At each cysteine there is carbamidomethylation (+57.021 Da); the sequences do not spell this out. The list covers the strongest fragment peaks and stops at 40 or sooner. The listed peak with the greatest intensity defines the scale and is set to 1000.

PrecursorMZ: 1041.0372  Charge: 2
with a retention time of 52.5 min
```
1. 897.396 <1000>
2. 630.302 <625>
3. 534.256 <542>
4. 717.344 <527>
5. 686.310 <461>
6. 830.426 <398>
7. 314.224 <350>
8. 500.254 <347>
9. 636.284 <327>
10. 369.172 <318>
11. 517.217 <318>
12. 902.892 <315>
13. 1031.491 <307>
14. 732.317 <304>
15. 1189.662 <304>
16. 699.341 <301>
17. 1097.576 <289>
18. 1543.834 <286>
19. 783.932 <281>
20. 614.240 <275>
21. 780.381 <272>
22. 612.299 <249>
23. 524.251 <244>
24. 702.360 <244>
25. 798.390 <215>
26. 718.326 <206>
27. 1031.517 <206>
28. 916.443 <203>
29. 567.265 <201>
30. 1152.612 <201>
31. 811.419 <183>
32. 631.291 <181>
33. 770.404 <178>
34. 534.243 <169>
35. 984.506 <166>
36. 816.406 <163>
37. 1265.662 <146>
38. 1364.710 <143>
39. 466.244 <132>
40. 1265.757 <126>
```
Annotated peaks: b6 at 517.217, b7-H2O at 612.299, b7 at 630.302, b8-H2O at 699.341, y6 at 702.360, b8 at 717.344, b9-H2O at 798.390, b9 at 816.406, y7 at 830.426, b11 at 984.506, y10 at 1097.576, b13 at 1152.612, y12 at 1265.662, y13 at 1364.710
Candidates, best first:
1. ATAGDTLSVPAPAVQPEESLK (confidence 90%)
PTMs: none
Molecular formula: C90H149N23O33
Explained intensity: 34%
Backbone bonds with an ion: 8 of 20
Protein match: Isoform 2 of MICOS complex subunit MIC60 (IMMT, Q16891-2)
Protein's organism: Homo sapiens
Neutral mass: 2080.060 Da
Order not fixed by the main ion series: A1-T6, P10-A11, P12-A13, P16-K21

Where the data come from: Organism(s): Homo sapiens. Sample conditions: material: esophagogastric junction tissue. The peptides result from digestion with trypsin. Spectra were acquired on autoflex.